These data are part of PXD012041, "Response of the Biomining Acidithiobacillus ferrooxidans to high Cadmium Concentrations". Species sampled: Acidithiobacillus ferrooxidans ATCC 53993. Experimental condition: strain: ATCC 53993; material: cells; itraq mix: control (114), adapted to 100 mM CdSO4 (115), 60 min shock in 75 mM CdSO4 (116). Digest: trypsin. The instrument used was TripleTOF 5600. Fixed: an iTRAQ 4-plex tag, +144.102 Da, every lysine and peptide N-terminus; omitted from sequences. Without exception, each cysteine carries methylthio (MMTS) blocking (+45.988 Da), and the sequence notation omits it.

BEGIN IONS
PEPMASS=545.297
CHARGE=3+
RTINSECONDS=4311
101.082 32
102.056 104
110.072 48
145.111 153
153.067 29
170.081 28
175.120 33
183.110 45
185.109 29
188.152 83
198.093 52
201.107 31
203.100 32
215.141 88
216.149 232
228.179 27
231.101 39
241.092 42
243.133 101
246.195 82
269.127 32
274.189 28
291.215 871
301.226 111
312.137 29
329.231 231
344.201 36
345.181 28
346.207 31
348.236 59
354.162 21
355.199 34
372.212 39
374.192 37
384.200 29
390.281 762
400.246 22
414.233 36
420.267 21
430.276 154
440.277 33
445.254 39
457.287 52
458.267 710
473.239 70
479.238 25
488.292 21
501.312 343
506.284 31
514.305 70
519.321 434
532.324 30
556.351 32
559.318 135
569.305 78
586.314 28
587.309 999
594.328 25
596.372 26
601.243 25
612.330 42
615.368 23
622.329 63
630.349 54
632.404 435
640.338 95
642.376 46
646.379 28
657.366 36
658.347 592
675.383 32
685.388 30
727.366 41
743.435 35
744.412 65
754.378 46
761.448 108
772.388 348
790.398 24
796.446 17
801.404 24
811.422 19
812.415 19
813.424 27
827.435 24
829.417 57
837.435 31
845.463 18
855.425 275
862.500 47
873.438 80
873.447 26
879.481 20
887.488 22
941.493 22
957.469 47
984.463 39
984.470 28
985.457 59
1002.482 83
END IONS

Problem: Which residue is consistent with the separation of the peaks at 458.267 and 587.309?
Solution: The observed gap, 129.042, agrees with the residue mass of glutamate (E), 129.043.

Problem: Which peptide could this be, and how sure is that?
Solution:
#1 ALEEANTELEVK (0.99)

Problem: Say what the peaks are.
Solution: 188.152: a1; 216.149: b1; 243.133: internal LE; 274.189: y1-NH3; 291.215: y1; 329.231: b2; 390.281: y2; 430.276: a3; 458.267: b3; 501.312: y3-H2O; 519.321: y3; 559.318: a4; 569.305: b4-H2O; 587.309: b4; 615.368: y4-NH3; 632.404: y4; 640.338: b5-H2O; 658.347: b5; 743.435: y5-H2O; 744.412: y5-NH3; 754.378: b6-H2O; 761.448: y5; 772.388: b6; 845.463: y6-NH3; 855.425: b7-H2O; 862.500: y6; 873.447: b7; 984.470: b8-H2O; 985.457: b8-NH3; 1002.482: b8

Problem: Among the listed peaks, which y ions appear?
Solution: y1, y2, y3, y4, y5 and y6.

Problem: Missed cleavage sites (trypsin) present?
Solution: No.

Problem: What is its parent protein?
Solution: Keratin, type I cytoskeletal 17 (KRT17, Q04695, Homo sapiens), residues 104 to 115.